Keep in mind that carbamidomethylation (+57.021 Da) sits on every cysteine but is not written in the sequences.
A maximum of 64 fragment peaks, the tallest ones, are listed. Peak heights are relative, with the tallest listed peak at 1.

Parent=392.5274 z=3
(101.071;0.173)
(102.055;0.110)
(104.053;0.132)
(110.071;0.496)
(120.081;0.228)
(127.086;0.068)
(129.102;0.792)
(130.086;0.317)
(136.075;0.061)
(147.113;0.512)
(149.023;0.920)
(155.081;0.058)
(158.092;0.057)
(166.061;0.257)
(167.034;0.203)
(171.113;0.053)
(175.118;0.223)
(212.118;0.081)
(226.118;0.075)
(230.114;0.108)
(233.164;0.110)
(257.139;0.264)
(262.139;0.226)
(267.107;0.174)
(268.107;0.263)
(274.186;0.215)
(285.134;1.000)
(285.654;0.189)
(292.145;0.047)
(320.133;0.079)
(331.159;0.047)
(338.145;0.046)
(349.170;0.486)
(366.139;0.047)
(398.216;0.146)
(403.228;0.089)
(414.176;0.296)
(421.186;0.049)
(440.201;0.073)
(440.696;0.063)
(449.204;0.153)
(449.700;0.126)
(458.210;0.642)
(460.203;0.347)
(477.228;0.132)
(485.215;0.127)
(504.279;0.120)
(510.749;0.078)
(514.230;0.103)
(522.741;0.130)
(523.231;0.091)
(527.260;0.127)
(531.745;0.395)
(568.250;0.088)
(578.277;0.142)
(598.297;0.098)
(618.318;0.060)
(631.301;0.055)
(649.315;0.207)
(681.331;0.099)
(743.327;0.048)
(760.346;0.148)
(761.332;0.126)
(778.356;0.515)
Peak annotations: immonium Q at 101.071, immonium E at 102.055, immonium H at 110.071, immonium F at 120.081, y1-H2O at 129.102, y1-NH3 at 130.086, y1 at 147.113, y4-H2O 2+ at 230.114, a2 at 233.164, internal-FH-CO at 257.139, y2 at 262.139, internal-HE at 267.107, internal-FH at 285.134, internal-HEA-H2O at 320.133, y3-H2O at 331.159, internal-HEA at 338.145, y3 at 349.170, b3 at 398.216, internal-FHE at 414.176, b8-NH3 2+ at 449.204, y8-NH3 2+ at 449.700, y8 2+ at 458.210, y4-NH3 at 460.203, y4 at 477.228, internal-FHEA at 485.215, y9-H2O 2+ at 522.741, y9-NH3 2+ at 523.231, b4 at 527.260, y9 2+ at 531.745, y5 at 578.277, b5 at 598.297, y6-H2O at 631.301, y6 at 649.315, b6-H2O at 681.331, y7-H2O at 760.346, y7-NH3 at 761.332, y7 at 778.356
Assignment: IFHEATQSDK (0.99)
Chemical formula: C51H78N14O18
Monoisotopic mass: 1174.5619 Da
Intensity explained: 71%
Bonds covered: 9 of 9
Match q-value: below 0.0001
From protein: formate--tetrahydrofolate ligase (Mp_7g15390, A0AAF6BZV5)
Position in protein: 162-171
Neutral mass: 1174.560 Da

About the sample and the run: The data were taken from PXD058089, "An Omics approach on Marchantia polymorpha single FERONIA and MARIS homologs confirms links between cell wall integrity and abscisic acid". The material is from Marchantia polymorpha. Recorded for this sample: run type: fraction series; material: thallus with rhizoids; pooled conditions: Tak-1, Tak-2, Mpfer-1, Mpmri-1; extract: strong cation exchange fractionation; fraction: SCX fraction 8. The digest was prepared with trypsin. Setup: Q Exactive Plus, HCD.